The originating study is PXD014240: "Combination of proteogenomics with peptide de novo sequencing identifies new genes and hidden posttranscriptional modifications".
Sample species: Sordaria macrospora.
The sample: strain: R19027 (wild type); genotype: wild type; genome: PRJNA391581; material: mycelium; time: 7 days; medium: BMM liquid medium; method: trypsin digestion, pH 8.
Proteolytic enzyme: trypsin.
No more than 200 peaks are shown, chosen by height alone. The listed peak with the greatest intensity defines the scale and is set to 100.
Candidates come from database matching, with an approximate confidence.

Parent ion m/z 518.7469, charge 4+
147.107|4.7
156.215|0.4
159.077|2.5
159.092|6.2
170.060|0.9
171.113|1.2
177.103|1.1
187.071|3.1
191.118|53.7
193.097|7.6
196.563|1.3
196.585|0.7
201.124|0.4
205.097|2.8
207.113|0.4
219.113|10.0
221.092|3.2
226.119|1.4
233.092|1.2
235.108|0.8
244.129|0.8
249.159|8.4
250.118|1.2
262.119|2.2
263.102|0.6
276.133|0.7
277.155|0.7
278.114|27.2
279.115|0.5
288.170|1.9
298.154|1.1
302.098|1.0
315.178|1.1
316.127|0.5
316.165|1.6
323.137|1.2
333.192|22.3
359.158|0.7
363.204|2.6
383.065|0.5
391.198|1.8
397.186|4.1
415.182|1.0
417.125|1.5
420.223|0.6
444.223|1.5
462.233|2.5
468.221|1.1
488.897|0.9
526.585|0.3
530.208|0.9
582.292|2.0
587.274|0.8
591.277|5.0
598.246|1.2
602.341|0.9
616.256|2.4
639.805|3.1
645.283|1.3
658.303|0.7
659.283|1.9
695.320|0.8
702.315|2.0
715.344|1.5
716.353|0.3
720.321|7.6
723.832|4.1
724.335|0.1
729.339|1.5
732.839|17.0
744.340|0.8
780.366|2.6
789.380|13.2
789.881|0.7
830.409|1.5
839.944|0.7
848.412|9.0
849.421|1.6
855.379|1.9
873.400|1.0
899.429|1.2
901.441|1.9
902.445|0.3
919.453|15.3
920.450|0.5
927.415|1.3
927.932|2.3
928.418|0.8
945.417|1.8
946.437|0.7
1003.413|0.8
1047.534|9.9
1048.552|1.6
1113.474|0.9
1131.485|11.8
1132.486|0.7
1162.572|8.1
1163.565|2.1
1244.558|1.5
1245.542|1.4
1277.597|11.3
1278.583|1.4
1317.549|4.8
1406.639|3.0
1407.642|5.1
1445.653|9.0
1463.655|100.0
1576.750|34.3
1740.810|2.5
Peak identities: y2 +WK at 333.19 | y3 +E at 462.23 | y4 +E at 591.28 | y5 +E at 720.32 | y6 +K at 848.41 | y7 +A at 919.45 | y8 +K at 1047.53 | y9 +D at 1162.57 | y10 +D at 1277.60 | y11 +E at 1406.64 | y12 +G at 1463.66 | y13 +L at 1576.75 | y16++ +GGY at 927.42 | b2 +AF at 219.11 | b3 +G at 276.13 | y2-NH3 at 316.17 | y3-H2O at 444.22 | y5-H2O at 702.32 | y6-H2O at 830.41 | y7-H2O at 901.44 | y11-NH3++ at 695.32 | y12-H2O at 1445.65 | y12-NH3++ at 723.83 | y13-NH3++ at 780.37 | b14-NH3++ at 732.84 | a2 at 191.12 | internal-GE-CO at 159.08 | internal-LG at 171.11 | internal-FG-CO at 177.10 | internal-GE at 187.07 | internal-GY-CO at 193.10 | internal-FG at 205.10 | internal-GY at 221.09 | internal-DK at 244.13 | internal-YL-CO at 249.16 | internal-FGG at 262.12 | internal-YL at 277.16 | internal-GGY at 278.11 | internal-GED at 302.10 | internal-EW at 316.13 | internal-DDK at 359.16 | internal-GGYL at 391.20 | internal-LGED at 415.18 | internal-GEDD at 417.13 | imm W at 159.09 | internal-GGY iso1 at 279.12 | y12-NH3++ iso1 at 724.34 | y6 iso1 at 849.42 | y7-H2O iso1 at 902.45 | y7 iso1 at 920.45 | y11 iso1 at 1407.64
First choice: AFGGYLGEDDKAKEEEWK
How sure: confident
Runners-up: n/a
Modifications: none
Calculated mass: 2070.9535 Da
Mass error: +2.4 ppm
Matched intensity: 80%
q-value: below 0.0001
Protein: S-formylglutathione hydrolase (SMACR_02251, A0A8S8ZJR2)
Residues: 295-312
Taxon: Sordaria macrospora
Precursor neutral mass: 2070.958 Da